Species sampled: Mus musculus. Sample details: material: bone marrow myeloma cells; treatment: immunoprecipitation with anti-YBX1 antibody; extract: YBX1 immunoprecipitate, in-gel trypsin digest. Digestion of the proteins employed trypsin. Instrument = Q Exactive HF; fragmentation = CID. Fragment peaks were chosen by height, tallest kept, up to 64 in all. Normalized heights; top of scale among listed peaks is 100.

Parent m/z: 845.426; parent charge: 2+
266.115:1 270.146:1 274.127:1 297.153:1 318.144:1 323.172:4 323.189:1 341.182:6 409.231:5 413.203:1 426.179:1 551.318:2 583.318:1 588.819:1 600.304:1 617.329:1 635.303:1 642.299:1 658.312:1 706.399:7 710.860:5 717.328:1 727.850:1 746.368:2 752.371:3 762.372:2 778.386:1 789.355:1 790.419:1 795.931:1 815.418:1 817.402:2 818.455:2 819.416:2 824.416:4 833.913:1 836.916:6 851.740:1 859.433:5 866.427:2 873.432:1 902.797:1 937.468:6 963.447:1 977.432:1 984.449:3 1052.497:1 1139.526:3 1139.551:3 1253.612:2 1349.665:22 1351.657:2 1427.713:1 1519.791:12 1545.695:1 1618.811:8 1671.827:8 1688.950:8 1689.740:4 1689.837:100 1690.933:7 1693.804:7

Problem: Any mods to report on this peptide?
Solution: The answer is yes: carbamidomethylation on C10.

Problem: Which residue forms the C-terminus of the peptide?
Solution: Arginine, i.e. R.

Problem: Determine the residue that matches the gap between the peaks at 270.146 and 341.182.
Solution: A gap of 71.036 fits alanine (A), residue mass 71.037.

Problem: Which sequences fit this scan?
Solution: APTAPLSDAC[+57.0215]PLSPHR 0.99

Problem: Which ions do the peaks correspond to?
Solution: 1689.837 [p], 1349.665 [y12], 1618.811 [y15], 706.399 [y6], 937.468 [y8], 341.182 [b4], 836.916 [p-NH3++], 409.231 [y3], 710.860 [y13++], 323.172 [b4-H2O], 824.416 [b9], 752.371 [y14-H2O++], 984.449 [b10], 1139.526 [y10], 866.427 [y7], 551.318 [b6], 1052.497 [y9], 413.203 [int(PLSD)], 270.146 [b3]

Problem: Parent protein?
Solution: Myosin phosphatase Rho-interacting protein (Mprip, P97434), residues 352 to 367 (other genes whose proteins hold it: 1).

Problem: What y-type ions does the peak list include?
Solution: y3, y6, y7, y8, y9, y10, y12, y13 and y15.

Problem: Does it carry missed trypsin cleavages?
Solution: None were missed.

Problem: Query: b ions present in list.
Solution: b3, b4, b6, b9 and b10.